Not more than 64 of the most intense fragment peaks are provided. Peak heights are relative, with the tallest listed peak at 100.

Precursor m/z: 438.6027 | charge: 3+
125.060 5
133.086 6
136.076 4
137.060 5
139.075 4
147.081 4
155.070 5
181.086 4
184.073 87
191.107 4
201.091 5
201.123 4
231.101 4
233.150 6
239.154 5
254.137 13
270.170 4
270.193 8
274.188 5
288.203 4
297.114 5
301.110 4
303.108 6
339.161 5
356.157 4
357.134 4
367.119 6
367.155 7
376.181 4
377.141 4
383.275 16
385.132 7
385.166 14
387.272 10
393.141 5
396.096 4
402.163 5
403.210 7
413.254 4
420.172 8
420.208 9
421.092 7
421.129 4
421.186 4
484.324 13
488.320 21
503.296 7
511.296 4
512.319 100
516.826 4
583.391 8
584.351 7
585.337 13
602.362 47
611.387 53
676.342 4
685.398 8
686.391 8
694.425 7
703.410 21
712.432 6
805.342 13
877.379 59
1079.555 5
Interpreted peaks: 274.188 y2 | 387.272 y3 | 488.320 y4 | 602.362 y5 | 703.410 y6 | 270.193 b2 | 383.275 b3 | 512.319 b4 | 611.387 b5 | 712.432 b6 | 584.351 y5-H2O | 585.337 y5-NH3 | 685.398 y6-H2O | 686.391 y6-NH3 | 694.425 b6-H2O | 484.324 a4 | 583.391 a5 | 201.123 int(VT)
Assignment: RLLEVTNTIRV
Probability correct: 99%
Backbone bonds with an ion: 8 of 10
Protein: Protein mono-ADP-ribosyltransferase PARP14 (PARP14, Q460N5)
Protein positions: 222-232
Neutral mass: 1312.786 Da
Order not fixed by the main ion series: R1-L2, R10-V11

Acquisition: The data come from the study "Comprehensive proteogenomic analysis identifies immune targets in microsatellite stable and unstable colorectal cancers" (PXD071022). The sample is from Homo sapiens. Recorded for this sample: material: primary tumor tissue (rectum); clinical group: rectum adenocarcinoma; extract: HLA class I peptides (W6/32 immunoprecipitation). Which protease was used? None; the peptides were measured undigested. The mass spectrometer was Orbitrap Ascend.